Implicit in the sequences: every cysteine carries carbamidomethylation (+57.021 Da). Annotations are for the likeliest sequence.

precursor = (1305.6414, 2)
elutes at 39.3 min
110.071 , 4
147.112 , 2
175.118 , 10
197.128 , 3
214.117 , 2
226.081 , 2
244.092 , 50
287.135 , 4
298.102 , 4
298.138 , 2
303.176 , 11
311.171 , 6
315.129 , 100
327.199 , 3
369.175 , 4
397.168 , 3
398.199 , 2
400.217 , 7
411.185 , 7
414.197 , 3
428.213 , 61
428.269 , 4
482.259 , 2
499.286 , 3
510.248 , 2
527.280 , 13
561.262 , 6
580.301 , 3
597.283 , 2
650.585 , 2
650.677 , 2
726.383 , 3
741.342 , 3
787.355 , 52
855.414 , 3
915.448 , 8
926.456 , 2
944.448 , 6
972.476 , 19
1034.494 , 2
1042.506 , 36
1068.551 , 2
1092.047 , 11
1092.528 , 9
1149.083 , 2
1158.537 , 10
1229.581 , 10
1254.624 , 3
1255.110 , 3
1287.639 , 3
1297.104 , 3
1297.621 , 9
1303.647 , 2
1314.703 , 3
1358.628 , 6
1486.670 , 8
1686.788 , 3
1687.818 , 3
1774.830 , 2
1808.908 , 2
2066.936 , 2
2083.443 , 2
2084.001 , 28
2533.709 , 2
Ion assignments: y1 +R = 175.118, y2 +Q = 303.176, y4 +EE = 561.262, y6 +PE = 787.355, y7 +K = 915.448, y8 +G = 972.476, y9 +W = 1158.537, y10 +A = 1229.581, y11 +E = 1358.628, y12 +Q = 1486.670, y14 +SL = 1686.788, y16++ +NS = 944.448, y18 +PV = 2084.001, y18++ = 1042.506, y19++ +V = 1092.047, b2 +NE = 244.092, b3 +A = 315.129, b4 +L = 428.213, b5 +V = 527.280, b2-H2O = 226.081, b3-NH3 = 298.102, b4-NH3 = 411.185, b5-NH3 = 510.248, a3 = 287.135, a4 = 400.217, a5 = 499.286, int. VP = 197.128, int. VN = 214.117, int. PVN = 311.171, int. PVNS = 398.199
Likeliest peptide: NEALVPVNSSLQEAWGKPEEEQR
Assignment confidence: 0.99
Chemical formula: C112H176N32O40; Monoisotopic mass: 2609.2722 Da; Error: -1.5 ppm; Bonds covered: 16 of 22; Protein match: FYVE and coiled-coil domain-containing protein 1 (FYCO1, Q9BQS8); Location: 571-593; Neutral mass: 2609.268 Da; Residues the ladder does not order: N1-E2, P6-V7, N8-S9, S10-L11, P18-E19

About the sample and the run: In terms of species, the sample is from Homo sapiens. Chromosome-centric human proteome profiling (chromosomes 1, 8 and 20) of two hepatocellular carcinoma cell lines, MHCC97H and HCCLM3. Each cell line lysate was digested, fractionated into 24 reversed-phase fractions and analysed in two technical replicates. Recorded for this sample: run type: fraction series; strain: HCCLM3; material: cells; health: hepatocellular carcinoma; method: Q Exactive, data-dependent LC-MS/MS. Precursor fragmentation: HCD.